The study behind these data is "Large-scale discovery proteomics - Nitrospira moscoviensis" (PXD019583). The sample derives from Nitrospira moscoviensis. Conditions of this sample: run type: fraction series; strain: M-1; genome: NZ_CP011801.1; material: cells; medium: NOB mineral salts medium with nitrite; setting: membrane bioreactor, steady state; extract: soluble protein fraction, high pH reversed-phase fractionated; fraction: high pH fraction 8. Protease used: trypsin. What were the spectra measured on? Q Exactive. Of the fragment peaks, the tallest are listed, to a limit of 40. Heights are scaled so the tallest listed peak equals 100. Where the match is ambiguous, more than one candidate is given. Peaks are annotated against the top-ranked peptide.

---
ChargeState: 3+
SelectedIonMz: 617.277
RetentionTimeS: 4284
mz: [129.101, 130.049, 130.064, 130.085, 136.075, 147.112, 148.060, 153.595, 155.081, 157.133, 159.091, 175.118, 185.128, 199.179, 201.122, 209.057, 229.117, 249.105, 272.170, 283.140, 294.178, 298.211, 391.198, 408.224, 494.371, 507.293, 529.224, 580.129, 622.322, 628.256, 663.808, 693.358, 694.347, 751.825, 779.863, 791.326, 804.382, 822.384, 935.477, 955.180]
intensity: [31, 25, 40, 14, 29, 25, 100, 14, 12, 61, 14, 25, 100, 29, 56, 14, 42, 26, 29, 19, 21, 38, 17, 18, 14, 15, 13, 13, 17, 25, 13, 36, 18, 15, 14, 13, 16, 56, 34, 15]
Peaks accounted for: 148.060: y1 +E, 249.105: y2 +T, 229.117: b2 +DL, 628.256: b5 +MMH, 791.326: b6 +Y, 751.825: b12 2+, 130.049: y1-H2O, 201.122: a2, 283.140: int(PGQ), 136.075: imm. Y, 159.091: imm. W
Best hit: DLMMHYKPGQWDVTE
Estimated confidence: 90%
Other contenders: nothing close
PTMs: none
Elemental formula: C82H120N20O25S2
Monoisotopic mass: 1848.8175 Da
Matched intensity: 32%
Measured neutral mass: 1848.809 Da
Order not shown by the fragments: D1-L2, M3-H5, K7-D12